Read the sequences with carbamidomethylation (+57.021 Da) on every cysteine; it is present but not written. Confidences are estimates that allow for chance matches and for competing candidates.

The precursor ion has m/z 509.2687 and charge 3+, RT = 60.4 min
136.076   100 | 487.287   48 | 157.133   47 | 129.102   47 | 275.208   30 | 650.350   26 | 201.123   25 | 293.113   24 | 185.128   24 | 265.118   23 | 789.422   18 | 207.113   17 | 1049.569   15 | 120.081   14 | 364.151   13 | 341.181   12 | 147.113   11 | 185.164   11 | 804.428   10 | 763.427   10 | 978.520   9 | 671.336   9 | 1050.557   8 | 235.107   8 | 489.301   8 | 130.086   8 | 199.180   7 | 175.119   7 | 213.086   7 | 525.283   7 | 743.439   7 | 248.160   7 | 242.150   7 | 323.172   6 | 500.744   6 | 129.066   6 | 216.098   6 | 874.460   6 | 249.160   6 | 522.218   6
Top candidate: LAYEASQLYPDKK (near certain)
PTMs: none; Theoretical neutral mass: 1524.7824 Da; Matched intensity: 77%; Bonds covered: 8 of 12; Protein: Acetylserotonin O-methyltransferase (NEMVEDRAFT_v1g179511, A7RLU9); Neutral mass: 1524.784 Da; Stretches of unproven order: L1-A2, Y3-E4, S6-Q7, P10-D11
Assignments: {"y1": 147.113, "y2": 275.208, "y4": 487.287, "y5": 650.350, "y6": 763.427, "y8": 978.520, "y9": 1049.569, "y9 2+": 525.283, "y11 2+": 671.336, "b2": 185.128, "y1-H2O": 129.102, "y1-NH3": 130.086, "y7-NH3": 874.460, "a2": 157.133, "int AY-CO": 207.113, "int PD": 213.086, "int SQ": 216.098, "int AY": 235.107, "int QL": 242.150, "int YE-CO": 265.118, "int YE": 293.113, "int PDK": 341.181, "int AYE": 364.151, "immonium Y": 136.076}

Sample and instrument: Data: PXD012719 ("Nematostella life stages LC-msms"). The sample was sourced from Nematostella vectensis. Proteins were proteolysed with trypsin. Instrument: Q Exactive (fragmentation by HCD).